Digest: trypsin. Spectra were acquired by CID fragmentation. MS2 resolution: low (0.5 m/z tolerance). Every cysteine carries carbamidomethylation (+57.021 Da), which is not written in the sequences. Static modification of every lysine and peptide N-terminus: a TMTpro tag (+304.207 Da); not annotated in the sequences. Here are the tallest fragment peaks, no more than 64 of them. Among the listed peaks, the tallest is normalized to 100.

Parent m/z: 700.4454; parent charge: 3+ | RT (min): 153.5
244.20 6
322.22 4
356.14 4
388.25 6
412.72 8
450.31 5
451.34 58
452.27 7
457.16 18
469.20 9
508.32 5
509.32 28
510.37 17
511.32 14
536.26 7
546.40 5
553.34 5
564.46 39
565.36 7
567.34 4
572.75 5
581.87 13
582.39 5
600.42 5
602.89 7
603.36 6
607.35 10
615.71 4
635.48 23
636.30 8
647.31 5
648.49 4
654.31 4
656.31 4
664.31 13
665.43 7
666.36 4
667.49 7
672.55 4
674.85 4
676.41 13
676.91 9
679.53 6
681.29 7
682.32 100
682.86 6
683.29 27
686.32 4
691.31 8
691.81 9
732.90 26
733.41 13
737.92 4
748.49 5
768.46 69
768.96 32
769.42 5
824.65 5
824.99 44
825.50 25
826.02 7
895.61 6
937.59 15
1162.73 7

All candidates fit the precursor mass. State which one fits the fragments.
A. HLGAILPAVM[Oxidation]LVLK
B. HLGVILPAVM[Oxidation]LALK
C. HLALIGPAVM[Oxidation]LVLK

Candidate B.

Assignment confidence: very strong
Ion assignments: 451.34 = y1 +K | 564.46 = y2 +L | 635.48 = y3 +A | 748.49 = y4 +L | 895.61 = y5 +M[Oxidation] | 1162.73 = y8 +PAV | 581.87 = y8 2+ | 824.65 = b5 | 412.72 = b5 2+ | 937.59 = b6 +L | 469.20 = b6 2+ | 553.34 = b8 2+ +PA | 602.89 = b9 2+ +V | 676.41 = b10 2+ +M[Oxidation] | 732.90 = b11 2+ +L | 768.46 = b12 2+ +A | 824.99 = b13 2+ +L | 546.40 = y2-H2O | 509.32 = b7-H2O 2+ or b7-NH3 2+ | 452.27 = y1 isotope | 565.36 = y2 isotope | 636.30 = y3 isotope